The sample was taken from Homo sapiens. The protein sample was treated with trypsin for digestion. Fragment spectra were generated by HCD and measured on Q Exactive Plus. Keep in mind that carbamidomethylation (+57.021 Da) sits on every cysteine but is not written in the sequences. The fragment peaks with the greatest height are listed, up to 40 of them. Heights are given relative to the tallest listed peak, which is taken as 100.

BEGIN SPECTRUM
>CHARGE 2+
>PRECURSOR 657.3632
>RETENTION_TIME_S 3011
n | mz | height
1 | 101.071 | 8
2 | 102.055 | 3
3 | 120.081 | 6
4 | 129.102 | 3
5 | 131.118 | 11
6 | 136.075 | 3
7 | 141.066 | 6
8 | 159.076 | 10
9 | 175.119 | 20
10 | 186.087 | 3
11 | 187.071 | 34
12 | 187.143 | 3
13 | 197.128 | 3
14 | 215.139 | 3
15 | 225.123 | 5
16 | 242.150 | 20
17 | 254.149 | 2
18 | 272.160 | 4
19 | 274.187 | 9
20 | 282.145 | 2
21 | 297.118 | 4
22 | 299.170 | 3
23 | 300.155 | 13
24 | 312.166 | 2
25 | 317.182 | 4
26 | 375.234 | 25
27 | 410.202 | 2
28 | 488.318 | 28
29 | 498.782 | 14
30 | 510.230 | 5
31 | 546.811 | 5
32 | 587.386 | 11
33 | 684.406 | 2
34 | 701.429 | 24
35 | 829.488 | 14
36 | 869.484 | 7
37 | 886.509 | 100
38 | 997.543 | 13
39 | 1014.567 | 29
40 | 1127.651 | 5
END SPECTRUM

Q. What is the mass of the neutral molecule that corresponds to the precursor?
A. 1312.712 Da, which is the difference m/z − 1.00728 multiplied by 2.

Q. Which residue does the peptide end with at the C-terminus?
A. That is arginine (R).

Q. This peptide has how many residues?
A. 12 residues in total.

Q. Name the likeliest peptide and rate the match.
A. GELQGQNVLTVR
Match confidence: high

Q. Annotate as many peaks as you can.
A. [(101.071, "imm(Q)"), (102.055, "imm(E)"), (159.076, "a_2"), (175.119, "y_1"), (186.087, "QG internal"), (187.071, "b_2"), (187.143, "LT-CO internal"), (197.128, "LT-H2O internal"), (215.139, "LT internal"), (242.150, "LQ internal"), (272.160, "a_3"), (274.187, "y_2"), (282.145, "b_3-H2O"), (299.170, "LQG internal"), (300.155, "b_3"), (375.234, "y_3"), (410.202, "b_4-H2O"), (488.318, "y_4"), (498.782, "y_9-H2O++"), (587.386, "y_5"), (684.406, "y_6-NH3"), (701.429, "y_6"), (829.488, "y_7"), (869.484, "y_8-NH3"), (886.509, "y_8"), (997.543, "y_9-NH3"), (1014.567, "y_9"), (1127.651, "y_10")]